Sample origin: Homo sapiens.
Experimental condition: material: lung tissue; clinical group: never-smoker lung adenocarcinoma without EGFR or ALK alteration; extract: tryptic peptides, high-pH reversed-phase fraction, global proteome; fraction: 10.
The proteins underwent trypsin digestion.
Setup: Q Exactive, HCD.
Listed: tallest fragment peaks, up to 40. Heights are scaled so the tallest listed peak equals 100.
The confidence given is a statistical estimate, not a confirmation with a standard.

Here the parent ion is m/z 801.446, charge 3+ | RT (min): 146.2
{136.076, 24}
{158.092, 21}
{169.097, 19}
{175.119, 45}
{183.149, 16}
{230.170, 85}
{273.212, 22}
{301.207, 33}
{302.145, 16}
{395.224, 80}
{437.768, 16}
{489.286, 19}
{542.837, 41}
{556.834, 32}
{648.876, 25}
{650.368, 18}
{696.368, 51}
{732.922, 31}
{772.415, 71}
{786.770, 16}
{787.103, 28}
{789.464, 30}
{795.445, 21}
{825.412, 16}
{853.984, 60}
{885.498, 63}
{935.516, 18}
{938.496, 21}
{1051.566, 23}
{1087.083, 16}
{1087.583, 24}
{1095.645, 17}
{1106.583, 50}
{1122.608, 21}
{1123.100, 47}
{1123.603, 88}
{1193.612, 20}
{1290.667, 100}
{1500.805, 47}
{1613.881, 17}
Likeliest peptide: (+229.16)-ATSSGRLPLPSPALEYTLGSR (confidence 99%)
Modifications: a TMT 6/10/11-plex tag on the N-terminus | Formula: C103[13C]4H177N28[15N]O33 | Theoretical neutral mass: 2401.3168 Da | Backbone bonds with an ion: 13 of 20 | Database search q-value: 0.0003 | Protein's organism: Homo sapiens | Observed mass: 2401.316 Da | Residues whose order the peaks leave open: T2-S3, S4-G5, P8-L9, P12-A13, T17-S20
Interpreted peaks:
m/z 136.076: imm. Y
m/z 158.092: y(1)-NH3
m/z 169.097: internal PA
m/z 175.119: y(1)
m/z 230.170: cleaved tag
m/z 273.212: a(1)
m/z 301.207: b(1)
m/z 302.145: y(3)-NH3
m/z 395.224: b(6)^2
m/z 489.286: b(3)
m/z 556.834: b(9)^2
m/z 648.876: b(11)^2
m/z 696.368: y(6)
m/z 732.922: b(13)^2
m/z 772.415: b(6)-NH3
m/z 789.464: b(14)^2
m/z 795.445: parent-H2O^3
m/z 825.412: y(7)
m/z 853.984: b(15)^2
m/z 885.498: y(16)^2
m/z 935.516: b(16)^2
m/z 938.496: y(8)
m/z 1051.566: y(20)^2
m/z 1095.645: b(9)-NH3
m/z 1106.583: y(10)
m/z 1193.612: y(11)
m/z 1290.667: y(12)
m/z 1500.805: y(14)
m/z 1613.881: y(15)